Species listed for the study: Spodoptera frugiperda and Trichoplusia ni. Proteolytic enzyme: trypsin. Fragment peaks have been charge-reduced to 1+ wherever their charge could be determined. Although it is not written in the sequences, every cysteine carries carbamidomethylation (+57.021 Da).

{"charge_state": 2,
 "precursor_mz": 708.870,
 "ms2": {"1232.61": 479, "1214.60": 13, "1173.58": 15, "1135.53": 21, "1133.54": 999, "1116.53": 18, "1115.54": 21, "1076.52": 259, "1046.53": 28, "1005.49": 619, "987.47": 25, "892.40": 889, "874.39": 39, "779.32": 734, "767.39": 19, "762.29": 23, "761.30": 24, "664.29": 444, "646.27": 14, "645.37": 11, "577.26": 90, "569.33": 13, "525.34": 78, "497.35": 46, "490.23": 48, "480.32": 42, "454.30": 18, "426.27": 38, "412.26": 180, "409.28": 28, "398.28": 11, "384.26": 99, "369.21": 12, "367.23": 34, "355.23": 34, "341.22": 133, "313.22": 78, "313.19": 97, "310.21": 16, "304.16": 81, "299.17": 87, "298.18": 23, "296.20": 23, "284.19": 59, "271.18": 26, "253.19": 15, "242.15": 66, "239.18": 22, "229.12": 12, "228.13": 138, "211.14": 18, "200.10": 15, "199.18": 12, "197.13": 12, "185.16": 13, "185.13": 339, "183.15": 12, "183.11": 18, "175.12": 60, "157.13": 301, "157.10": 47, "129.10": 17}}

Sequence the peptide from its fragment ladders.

The precursor is at m/z 708.870, its charge is 2+, and its neutral mass is 1415.725 Da.

From the C-terminus, the y series, with water plus one proton (19.018) as its origin:
y1 175.12: +156.10 = R
y2 304.16: +129.04 = E
y? 490.23: +186.07 = a gap, perhaps W, or A + D, or E + G
y? 577.26: +87.03 = S
y? 664.29: +87.03 = S
y? 779.32: +115.03 = D
y? 892.40: +113.08 = L/I
y? 1005.49: +113.09 = L/I
y? 1076.52: +71.03 = A
y? 1133.54: +57.02 = G
y? 1232.61: +99.07 = V
Remaining mass between the last y ion and MH+: 184.12 = a gap, perhaps A + L/I

Reading from the N-terminal end, the b series starts at a proton (1.007):
b2 185.13: +184.12 = a gap, perhaps A + L/I
b3 284.19: +99.06 = V
b4 341.22: +57.03 = G
b5 412.26: +71.04 = A
b6 525.34: +113.08 = L/I

What the steps support is [184.12 Da]VGALLDSS[186.07 Da]ER; they leave the rest open. Mass does not tell L from I, so L stands for either.

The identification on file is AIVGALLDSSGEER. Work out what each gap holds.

AI accounts for the 184.12 gap (calc. 184.121).
GE accounts for the 186.07 gap (calc. 186.064).
Whole peptide: calculated 1415.726 Da, measured 1415.725.

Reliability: firm
Assignments:
1133.54	y11
892.40	y8
779.32	y7
1005.49	y9
1232.61	y12
664.29	y6
185.13	b2
157.13	a2
1076.52	y10
412.26	b5
228.13	int(VGA)
341.22	b4
384.26	a5
577.26	y5
304.16	y2
525.34	b6
313.22	a4
242.15	int(GAL)
175.12	y1
284.19	b3
490.23	y4
157.10	int(VG)
497.35	a6
874.39	y8-H2O
355.23	int(GALL)
987.47	y9-H2O
761.30	y7-H2O
762.29	y7-NH3
1115.54	y11-H2O
1116.53	y11-NH3
129.10	int(VG-CO)
646.27	y6-H2O
1214.60	y12-H2O
229.12	int(LD)